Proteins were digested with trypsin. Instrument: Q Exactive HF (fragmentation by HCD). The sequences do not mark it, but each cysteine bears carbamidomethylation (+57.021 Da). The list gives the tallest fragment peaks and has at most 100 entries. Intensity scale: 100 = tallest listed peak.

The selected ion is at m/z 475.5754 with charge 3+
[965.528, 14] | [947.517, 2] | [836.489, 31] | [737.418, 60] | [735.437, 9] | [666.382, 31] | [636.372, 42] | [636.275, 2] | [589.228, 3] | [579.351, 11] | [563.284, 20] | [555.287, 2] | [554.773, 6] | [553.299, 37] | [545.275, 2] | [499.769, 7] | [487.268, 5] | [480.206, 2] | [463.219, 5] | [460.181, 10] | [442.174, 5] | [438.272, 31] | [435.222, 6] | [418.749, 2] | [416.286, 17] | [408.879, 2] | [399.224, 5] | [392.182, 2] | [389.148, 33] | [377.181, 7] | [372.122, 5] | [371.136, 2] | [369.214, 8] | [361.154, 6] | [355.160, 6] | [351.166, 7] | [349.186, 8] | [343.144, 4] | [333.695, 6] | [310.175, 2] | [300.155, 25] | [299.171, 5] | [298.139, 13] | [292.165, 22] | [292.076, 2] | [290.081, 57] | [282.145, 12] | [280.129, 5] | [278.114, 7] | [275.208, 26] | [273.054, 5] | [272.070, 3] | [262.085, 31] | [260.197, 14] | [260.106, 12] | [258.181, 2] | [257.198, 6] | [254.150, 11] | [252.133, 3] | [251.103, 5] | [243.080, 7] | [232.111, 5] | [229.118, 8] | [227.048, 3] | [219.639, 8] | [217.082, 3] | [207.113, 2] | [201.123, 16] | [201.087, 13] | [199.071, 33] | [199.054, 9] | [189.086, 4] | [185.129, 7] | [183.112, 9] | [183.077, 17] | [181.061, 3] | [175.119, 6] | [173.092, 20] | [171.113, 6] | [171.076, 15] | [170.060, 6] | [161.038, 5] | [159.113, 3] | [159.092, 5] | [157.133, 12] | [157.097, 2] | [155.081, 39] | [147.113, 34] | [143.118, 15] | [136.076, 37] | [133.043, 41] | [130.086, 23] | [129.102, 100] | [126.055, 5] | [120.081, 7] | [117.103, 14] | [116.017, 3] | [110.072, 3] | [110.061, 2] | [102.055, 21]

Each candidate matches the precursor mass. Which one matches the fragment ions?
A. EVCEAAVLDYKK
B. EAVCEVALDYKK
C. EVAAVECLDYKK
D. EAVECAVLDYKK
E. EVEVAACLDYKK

Choose B, EAVCEVALDYKK. Per candidate, the matched b and y ions number 12 for A, 17 for B, 10 for C, 13 for D and 8 for E.

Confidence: near certain, 99%
Fragment annotation: y(1)-H2O at 129.102; y(6) at 737.418; imm(C(cam)) at 133.043; imm(Y) at 136.076; y(4) at 553.299; y(1) at 147.113; int. VCE at 389.148; y(7) at 836.489; y(5) at 666.382; y(3) at 438.272; y(2) at 275.208; b(3) at 300.155; y(1)-NH3 at 130.086; a(1) at 102.055; y(9) 2+ at 563.284; a(2) at 173.092; b(2)-H2O at 183.077; y(8) at 965.528; b(2) at 201.087; b(3)-H2O at 282.145; b(4) at 460.181; y(3) 2+ at 219.639; y(6) 2+ at 369.214; y(5) 2+ at 333.695; y(2)-H2O at 257.198; y(9)-NH3 2+ at 554.773; int. ALDY at 463.219; b(4)-H2O at 442.174; int. VALD at 399.224; b(5) at 589.228; y(8)-H2O at 947.517; y(7) 2+ at 418.749; int. LDY at 392.182; int. VCE-H2O at 371.136; y(10) 3+ at 408.879; y(2)-NH3 at 258.181